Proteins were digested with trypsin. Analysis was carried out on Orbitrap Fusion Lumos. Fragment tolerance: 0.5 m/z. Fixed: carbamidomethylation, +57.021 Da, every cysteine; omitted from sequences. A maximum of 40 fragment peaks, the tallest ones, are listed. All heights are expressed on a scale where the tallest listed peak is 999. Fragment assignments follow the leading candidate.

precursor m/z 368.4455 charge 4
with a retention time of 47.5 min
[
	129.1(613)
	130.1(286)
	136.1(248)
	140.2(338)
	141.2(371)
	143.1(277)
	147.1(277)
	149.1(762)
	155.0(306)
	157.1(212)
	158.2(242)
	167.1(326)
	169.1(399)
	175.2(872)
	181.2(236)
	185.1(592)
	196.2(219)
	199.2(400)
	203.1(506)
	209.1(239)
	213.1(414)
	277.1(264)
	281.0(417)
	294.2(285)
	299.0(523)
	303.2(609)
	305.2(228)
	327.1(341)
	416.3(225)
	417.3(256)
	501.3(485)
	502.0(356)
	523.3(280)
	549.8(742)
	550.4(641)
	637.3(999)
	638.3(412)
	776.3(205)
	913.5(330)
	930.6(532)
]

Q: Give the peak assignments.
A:
| m/z | ion |
|---|---|
| 175.2 | y1 +R |
| 637.3 | y5 |
| 930.6 | y7 +HR |
| 501.3 | y8++ +A |
| 549.8 | y9++ +P |
| 143.1 | b2 +AA |
| 502.0 | b10++ |
| 157.1 | y1-H2O |
| 158.2 | y1-NH3 |
| 305.2 | y2-NH3 |
| 523.3 | y4-NH3 or b6-H2O |
| 638.3 | y5 M+1 |

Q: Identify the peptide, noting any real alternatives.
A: AATEPAHRPAFFR (0.99)

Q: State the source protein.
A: Protein SseB (sseB, P0AFZ1), residues 15 to 27.

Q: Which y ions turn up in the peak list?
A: y1, y5, y7, y8 and y9.

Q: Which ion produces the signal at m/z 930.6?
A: Ion y7 is the peak at m/z 930.6: the last 7 residues (HRPAFFR), charge 1+.